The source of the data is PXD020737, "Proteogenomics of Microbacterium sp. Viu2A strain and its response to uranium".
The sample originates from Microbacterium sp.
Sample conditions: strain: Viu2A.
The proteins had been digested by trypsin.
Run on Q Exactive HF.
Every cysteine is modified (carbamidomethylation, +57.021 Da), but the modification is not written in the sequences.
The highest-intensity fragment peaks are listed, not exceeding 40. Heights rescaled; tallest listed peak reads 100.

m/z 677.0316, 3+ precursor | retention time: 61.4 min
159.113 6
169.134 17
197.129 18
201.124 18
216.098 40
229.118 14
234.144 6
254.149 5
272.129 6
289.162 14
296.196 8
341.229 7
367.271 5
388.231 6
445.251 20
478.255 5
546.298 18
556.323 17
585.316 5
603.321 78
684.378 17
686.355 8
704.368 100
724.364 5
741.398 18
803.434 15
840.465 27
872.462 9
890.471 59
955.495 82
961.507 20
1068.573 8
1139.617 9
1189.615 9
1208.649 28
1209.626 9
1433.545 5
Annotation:
ion	m/z
y3 +GGR	289.162
y4 +V	388.231
y5 +G	445.251
y6 +T	546.298
y7 +G	603.321
y8 +T	704.368
y9 +V	803.434
y10 +S	890.471
y11 +A	961.507
y13 +DL	1189.615
b3 +RLA	341.229
b5 +SQ	556.323
b6 +Q	684.378
b7 +G	741.398
b8 +V	840.465
b9 +D	955.495
b9^2	478.255
b10 +L	1068.573
b11 +A	1139.617
y7-H2O	585.316
y8-H2O	686.355
y10-H2O	872.462
b7-NH3	724.364
b12-H2O	1208.649
b12-NH3	1209.626
int VT	201.124
int SQ	216.098
int DL	229.118
Call: RLASQQGVDLASVTGTGVGGR
Probability: 0.99
Share of listed intensity explained: 90%